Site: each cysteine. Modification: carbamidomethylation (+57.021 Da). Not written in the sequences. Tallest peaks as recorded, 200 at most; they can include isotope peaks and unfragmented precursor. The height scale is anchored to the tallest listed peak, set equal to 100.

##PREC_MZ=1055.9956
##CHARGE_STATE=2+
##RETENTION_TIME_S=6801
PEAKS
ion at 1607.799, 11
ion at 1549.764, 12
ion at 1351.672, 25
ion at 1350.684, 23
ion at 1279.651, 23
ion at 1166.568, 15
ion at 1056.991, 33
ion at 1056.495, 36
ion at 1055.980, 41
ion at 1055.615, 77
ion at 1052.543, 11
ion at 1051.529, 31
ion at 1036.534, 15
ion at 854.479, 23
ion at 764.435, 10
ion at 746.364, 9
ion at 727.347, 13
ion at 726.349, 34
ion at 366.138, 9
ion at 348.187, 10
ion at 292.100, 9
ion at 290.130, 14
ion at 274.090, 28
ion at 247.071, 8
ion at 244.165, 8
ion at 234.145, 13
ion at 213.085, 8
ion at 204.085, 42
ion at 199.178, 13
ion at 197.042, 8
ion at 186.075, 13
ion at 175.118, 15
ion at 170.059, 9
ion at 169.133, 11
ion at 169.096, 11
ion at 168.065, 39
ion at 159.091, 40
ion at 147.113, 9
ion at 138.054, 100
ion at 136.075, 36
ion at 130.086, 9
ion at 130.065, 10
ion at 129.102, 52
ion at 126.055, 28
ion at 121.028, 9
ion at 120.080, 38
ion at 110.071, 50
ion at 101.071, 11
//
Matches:
1. WMDEAQALDTADRFINSK [0.90]
Monoisotopic mass: 2109.9790 Da | Precursor mass error: -1.1 ppm | Intensity explained: 28% | Bonds covered: 9 of 17 | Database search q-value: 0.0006 | Taxon: Mus musculus | Neutral mass: 2109.977 Da
Peak labels: 147.113 [y1+] | 234.145 [y2+] | 348.187 [y3+] | 764.435 [y6+] | 1051.529 [y9+] | 1166.568 [y10+] | 1279.651 [y11+] | 1350.684 [y12+] | 1549.764 [y14+] | 129.102 [y1-H2O+] | 130.086 [y1-NH3+] | 290.130 [a2+] | 101.071 [immonium Q] | 120.080 [immonium F] | 159.091 [immonium W]

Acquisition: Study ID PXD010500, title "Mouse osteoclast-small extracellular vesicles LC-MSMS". In terms of species, the sample is from Mus musculus. The sample: strain: RAW264.7; material: small extracellular vesicles from maturing osteoclasts; treatment: RANKL 100 ng/mL and M-CSF 10 ng/mL; medium: alpha-MEM with 10% FBS; extract: 100,000 g pellet, tryptic digest. Digestion protease: trypsin. These spectra were measured on Q Exactive.